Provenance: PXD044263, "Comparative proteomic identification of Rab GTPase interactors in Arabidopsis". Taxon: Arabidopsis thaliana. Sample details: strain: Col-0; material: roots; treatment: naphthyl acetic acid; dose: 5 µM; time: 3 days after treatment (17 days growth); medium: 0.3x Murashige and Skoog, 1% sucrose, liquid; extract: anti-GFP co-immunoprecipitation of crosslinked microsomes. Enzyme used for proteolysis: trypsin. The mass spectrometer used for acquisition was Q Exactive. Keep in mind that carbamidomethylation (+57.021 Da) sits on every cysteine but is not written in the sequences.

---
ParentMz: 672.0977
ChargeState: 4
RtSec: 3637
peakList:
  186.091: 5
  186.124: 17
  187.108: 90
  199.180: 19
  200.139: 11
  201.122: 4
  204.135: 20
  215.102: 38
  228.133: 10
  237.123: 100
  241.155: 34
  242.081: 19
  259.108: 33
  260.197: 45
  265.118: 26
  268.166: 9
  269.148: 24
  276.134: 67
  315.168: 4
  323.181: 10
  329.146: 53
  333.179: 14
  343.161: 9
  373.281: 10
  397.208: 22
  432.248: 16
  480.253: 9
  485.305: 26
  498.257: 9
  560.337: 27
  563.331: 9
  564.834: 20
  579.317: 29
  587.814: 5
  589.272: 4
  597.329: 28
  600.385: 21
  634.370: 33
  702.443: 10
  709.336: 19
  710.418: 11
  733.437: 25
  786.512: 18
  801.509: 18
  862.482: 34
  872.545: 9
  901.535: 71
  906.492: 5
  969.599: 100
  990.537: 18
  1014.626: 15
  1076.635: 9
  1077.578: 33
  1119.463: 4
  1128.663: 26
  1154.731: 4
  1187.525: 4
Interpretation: FQTYTETHWEAHGKPAVETVILK (fairly high, 90%)
Modified residues: none
Elemental formula: C124H185N31O36
Monoisotopic mass: 2684.3599 Da
Bond coverage: 7 of 22
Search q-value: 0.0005
Observed mass: 2684.362 Da
Order taken from the database: F1-Q2, T3-K14, E18-V20, L22-K23
Matched peaks:
ion	m/z
b2-17	259.108
y2	260.197
int(PAV)	268.166
b2	276.134
int(HGK)	323.181
y3	373.281
int(PAVE)	397.208
y9^2	485.305
int(PAVET)	498.257
int(PAVETV)	597.329
y6	702.443
y7	801.509
y8	872.545
y9	969.599